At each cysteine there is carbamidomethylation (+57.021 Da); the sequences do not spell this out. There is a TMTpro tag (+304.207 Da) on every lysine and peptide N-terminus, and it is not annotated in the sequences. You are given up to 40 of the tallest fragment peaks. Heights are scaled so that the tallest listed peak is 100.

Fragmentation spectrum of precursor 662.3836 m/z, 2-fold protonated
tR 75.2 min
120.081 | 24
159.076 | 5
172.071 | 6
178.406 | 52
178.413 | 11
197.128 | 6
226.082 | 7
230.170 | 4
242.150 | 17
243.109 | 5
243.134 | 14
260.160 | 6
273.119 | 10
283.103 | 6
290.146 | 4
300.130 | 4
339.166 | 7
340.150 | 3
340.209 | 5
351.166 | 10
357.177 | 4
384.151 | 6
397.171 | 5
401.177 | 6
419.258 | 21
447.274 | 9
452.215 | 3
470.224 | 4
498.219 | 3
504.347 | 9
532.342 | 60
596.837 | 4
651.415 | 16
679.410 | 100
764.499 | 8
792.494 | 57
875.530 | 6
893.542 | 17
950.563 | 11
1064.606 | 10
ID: NLFLTGNQL (confident, 99%)
Calculated mass: 1322.7519 Da; Precursor mass error: +0.6 ppm; Bond coverage: 7 of 8; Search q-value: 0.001; Protein: Trophoblast glycoprotein (TPBG, Q13641); Location: 95-103; Precursor neutral mass: 1322.753 Da; Cleavage: one end was not made by the enzyme; Order not shown by the fragments: Q8-L9
Labelled peaks:
Imm-F: 120.081
internal TG: 159.076
internal GN: 172.071
y(2)-H2O: 242.150
internal NQ: 243.109
y(2)-NH3: 243.134
y(2): 260.160
internal TGN: 273.119
internal GNQ: 300.130
y(3)-NH3: 357.177
internal TGNQ: 401.177
b(1): 419.258
a(2): 504.347
b(2): 532.342
a(3): 651.415
b(3): 679.410
a(4): 764.499
b(4): 792.494
b(5)-H2O: 875.530
b(5): 893.542
b(6): 950.563
b(7): 1064.606

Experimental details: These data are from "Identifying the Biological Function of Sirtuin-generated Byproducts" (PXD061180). The sample was taken from Homo sapiens. Experimental condition: strain: HCT116; material: cell lysate; extract: soluble fraction after 48-58 °C heat gradient; multiplexed treatments: water control, O-acetyl-ADP-ribose, ADP-ribose, nicotinamide, NAD, AMP (1 mM each). Enzyme: trypsin. Fragment spectra were generated by HCD and measured on Orbitrap Fusion Lumos.